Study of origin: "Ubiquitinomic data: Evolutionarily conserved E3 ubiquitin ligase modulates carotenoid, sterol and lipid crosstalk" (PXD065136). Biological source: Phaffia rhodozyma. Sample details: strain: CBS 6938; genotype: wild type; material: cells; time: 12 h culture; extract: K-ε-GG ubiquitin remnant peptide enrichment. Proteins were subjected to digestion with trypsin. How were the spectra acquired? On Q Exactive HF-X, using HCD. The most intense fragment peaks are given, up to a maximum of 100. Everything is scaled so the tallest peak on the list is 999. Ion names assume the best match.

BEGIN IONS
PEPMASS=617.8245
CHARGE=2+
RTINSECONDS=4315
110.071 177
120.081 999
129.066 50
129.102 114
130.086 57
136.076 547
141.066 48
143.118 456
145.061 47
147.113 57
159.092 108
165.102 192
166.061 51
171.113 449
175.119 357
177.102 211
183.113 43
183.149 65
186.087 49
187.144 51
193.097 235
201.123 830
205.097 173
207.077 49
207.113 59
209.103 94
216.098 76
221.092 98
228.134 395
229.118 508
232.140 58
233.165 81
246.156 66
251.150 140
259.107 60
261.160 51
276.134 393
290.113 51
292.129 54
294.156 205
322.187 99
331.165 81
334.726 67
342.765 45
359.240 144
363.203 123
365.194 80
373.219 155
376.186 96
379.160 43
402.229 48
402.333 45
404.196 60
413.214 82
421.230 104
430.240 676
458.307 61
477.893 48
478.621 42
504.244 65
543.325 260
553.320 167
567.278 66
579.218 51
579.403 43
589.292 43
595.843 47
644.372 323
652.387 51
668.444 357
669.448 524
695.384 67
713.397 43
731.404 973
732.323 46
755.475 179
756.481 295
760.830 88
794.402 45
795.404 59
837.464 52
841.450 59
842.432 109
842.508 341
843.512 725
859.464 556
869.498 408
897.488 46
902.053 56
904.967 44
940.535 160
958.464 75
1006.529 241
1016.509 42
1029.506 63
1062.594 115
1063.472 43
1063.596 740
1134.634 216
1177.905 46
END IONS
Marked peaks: 175.119 y1+ +R, 373.219 y3+ +PT, 430.240 y4+ +G, 543.325 y5+ +I, 644.372 y6+ +T, 731.404 y7+ +S, 859.464 y8+ +Q, 1006.529 y9+ +F, 229.118 b2+ +DL, 376.186 b3+ +F, 504.244 b4+ +Q, 413.214 y4-NH3+, 713.397 y7-H2O+, 841.450 y8-H2O+, 842.432 y8-NH3+, 421.230 y8-H2O++, 201.123 a2+, 120.081 F immonium
Suggested sequence: DLFQSTIGPTR (prob. 0.99)
Elemental formula: C54H87N15O18; Intensity explained: 36%; Bonds covered: 8 of 10; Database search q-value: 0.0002; From protein: RRM motif-containing protein (A0A0F7SUJ4); Location: 106-116; Species: Phaffia rhodozyma; Residues the ladder does not order: D1-L2, P9-T10
Probable second peptide in the scan: VAGYSSPIVALR (2+, m/z 616.85): 171.113 b2+, 228.134 b3+, 359.240 y3+, 458.307 y4+, 668.444 y6+, 755.475 y7+, 842.508 y8+, 1062.594 y10+